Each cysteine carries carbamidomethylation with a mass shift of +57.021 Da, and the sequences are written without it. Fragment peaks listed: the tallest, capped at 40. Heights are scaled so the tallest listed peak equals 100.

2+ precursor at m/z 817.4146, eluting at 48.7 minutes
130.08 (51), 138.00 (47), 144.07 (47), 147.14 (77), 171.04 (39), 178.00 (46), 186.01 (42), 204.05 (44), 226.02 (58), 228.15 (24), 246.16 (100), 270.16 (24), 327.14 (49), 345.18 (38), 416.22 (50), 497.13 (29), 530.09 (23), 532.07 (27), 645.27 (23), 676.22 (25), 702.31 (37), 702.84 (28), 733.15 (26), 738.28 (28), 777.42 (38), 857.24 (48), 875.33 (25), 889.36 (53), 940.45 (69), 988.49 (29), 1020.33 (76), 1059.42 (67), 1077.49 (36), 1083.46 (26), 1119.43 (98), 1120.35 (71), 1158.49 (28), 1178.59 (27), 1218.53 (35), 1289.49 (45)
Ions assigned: y1+ 147.14, y2-H2O+ 228.15, y2+ 246.16, y3-H2O+ 327.14, y3+ 345.18, y4+ 416.22, b11++ or y11-H2O++ 645.27, b6-H2O+ 676.22, y12++ 702.31, y7+ 777.42, b7+ 857.24, y8+ 940.45, b8+ 1020.33, y9+ 1077.49, b9+ 1119.43, b9+ 13C 1120.35, y10+ 1178.59, b10+ 1218.53, b11+ 1289.49
Sequence: DDPQTHYYVVAVVK (prob. 0.99)
PTMs: none; Error: -0.1 ppm; Matched intensity: 55%; Bond coverage: 11 of 13; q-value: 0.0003

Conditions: The digesting enzyme was trypsin. Peptide fragmentation: HCD. MS2 resolution: low (0.5 m/z tolerance).